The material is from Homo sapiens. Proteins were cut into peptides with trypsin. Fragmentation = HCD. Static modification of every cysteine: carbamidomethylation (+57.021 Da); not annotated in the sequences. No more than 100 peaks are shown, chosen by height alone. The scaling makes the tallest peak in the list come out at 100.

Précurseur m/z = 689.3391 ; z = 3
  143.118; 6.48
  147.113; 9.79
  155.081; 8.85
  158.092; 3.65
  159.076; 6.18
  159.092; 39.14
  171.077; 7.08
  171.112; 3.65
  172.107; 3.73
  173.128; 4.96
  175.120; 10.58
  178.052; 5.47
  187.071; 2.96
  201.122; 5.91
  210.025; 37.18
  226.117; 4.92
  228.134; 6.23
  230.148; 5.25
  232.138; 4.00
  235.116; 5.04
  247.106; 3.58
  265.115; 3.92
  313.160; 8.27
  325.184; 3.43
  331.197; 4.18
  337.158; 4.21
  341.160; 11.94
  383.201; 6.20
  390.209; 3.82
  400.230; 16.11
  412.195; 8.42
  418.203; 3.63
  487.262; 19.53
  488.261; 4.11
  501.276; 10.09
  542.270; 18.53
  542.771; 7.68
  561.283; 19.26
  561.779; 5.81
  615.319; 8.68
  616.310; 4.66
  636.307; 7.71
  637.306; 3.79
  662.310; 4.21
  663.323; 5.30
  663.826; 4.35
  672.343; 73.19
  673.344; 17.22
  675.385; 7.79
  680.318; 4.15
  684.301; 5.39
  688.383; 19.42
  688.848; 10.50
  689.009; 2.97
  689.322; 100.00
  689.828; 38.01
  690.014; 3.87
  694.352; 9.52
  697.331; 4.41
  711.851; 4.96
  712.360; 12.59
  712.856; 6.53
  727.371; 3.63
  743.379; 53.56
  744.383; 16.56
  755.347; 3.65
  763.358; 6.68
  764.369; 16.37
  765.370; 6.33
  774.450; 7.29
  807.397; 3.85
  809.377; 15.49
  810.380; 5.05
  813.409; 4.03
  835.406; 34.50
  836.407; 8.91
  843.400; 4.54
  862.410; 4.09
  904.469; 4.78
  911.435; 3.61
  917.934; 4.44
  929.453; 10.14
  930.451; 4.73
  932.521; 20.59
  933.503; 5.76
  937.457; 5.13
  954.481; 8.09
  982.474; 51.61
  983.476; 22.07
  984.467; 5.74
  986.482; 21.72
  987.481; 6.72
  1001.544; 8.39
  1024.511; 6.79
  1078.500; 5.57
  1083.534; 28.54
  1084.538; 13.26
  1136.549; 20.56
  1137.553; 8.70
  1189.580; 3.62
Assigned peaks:
175.120,y1 +R
400.230,y4 +PGA
487.262,y5 +S
615.319,y6 +Q
672.343,y7 +G
743.379,y8 +A
929.453,y9 +W
986.482,y10 +G
1083.534,y11 +P
542.270,y11^2+
228.134,b3 +GAV
636.307,b7
764.369,b8 +Q
835.406,b9 +A
418.203,b9^2+
982.474,b10 +F
1136.549,b12 +PG
697.331,b14^2+ +WA
158.092,y1-NH3
383.201,y4-NH3
954.481,a10
689.009,prec^3+
143.118,int(AV-CO)
155.081,int(PG)
171.112,int(AV)
226.117,int(PGA)
341.160,int(PGW)
412.195,int(PGWA)
159.092,imm. W
488.261,y5 isotope
542.771,y11^2+ isotope
637.306,b7 isotope
673.344,y7 isotope
744.383,y8 isotope
765.370,b8 isotope
836.407,b9 isotope
930.451,y9 isotope
983.476,b10 isotope
987.481,y10 isotope
1084.538,y11 isotope
1137.553,b12 isotope
Best candidate: GAVEAAHQAFPGWAGQSPGAR via the M+1 peak
Assignment confidence: fairly high, 90%
Mods: none | Elemental formula: C91H133N29O27 | Theoretical neutral mass: 2063.9926 Da | Share of listed intensity explained: 54% | Backbone bonds with an ion: 13 of 20 | Protein: Aldehyde dehydrogenase family 16 member A1 (ALDH16A1, Q8IZ83) | Residues: 568-588 | Protein's organism: Homo sapiens